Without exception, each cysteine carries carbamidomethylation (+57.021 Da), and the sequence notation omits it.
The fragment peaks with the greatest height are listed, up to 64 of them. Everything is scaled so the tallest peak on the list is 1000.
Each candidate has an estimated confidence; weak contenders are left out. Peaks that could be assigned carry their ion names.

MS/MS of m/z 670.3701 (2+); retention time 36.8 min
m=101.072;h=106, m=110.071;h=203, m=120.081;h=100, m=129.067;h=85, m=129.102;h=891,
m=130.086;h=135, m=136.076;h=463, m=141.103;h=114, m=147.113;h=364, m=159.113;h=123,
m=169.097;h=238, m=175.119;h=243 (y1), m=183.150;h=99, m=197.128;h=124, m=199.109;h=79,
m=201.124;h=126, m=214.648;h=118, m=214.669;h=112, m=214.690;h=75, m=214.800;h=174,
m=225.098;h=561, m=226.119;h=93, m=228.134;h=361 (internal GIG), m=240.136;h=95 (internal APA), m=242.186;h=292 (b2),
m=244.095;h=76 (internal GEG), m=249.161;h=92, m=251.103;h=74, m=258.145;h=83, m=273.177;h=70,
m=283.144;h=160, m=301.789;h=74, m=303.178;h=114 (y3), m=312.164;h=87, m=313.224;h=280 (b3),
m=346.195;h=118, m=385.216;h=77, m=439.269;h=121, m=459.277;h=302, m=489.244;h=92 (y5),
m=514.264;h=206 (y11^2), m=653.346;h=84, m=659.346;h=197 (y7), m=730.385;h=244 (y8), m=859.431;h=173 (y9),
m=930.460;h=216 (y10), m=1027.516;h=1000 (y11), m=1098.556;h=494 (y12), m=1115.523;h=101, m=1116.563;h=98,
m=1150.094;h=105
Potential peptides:
- LKAPAEAGIGEGAR, probability 0.99
PTMs: none
Theoretical neutral mass: 1338.7256 Da
Mass error: +0.1 ppm
Backbone bonds with an ion: 9 of 13
Organism: Mus musculus
Observed mass: 1338.726 Da
Stretches of unproven order: L1-K2, G8-I9, G10-E11, G12-A13

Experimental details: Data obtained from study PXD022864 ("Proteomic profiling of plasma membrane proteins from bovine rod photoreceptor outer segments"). Species listed for the study: Bos taurus and Mus musculus. Recorded for this sample: material: retina serial section; section number: 3. Digested with trypsin. The spectra come from Q Exactive HF, and fragmentation was by HCD.